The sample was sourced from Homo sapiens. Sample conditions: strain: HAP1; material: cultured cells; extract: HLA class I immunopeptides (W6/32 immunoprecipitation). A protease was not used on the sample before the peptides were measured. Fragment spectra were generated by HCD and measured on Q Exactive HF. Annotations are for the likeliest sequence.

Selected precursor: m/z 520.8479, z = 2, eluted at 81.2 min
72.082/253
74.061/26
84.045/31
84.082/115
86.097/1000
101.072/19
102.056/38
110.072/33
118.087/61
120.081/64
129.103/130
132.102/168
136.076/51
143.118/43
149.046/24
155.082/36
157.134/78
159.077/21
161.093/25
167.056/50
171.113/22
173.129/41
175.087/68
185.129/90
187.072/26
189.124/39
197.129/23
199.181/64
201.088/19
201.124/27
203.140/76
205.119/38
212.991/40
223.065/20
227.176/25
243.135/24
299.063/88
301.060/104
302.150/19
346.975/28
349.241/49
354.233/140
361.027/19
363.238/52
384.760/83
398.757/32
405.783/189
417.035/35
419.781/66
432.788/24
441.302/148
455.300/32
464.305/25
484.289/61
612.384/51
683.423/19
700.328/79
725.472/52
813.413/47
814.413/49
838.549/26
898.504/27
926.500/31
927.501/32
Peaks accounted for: [(132.10, "y1 +L"), (203.14, "y2 +A"), (612.38, "b5"), (725.47, "b6 +L"), (363.24, "b6^2"), (838.55, "b7 +L"), (419.78, "b7^2"), (455.30, "b8^2 +A"), (185.13, "y2-H2O"), (354.23, "b6-H2O^2"), (484.29, "KIQN internal"), (84.05, "imm(Q-NH3)"), (84.08, "imm(K-NH3)"), (86.10, "imm(L/I)"), (101.07, "imm(Q)")]
Proposed sequence: KKIQNLLAL (prob. 30%) / RIVDKLLAL (prob. 15%) / LGRTALLIAI (prob. 10%) / TRLLQILAI (prob. 5%)
Observed mass: 1039.681 Da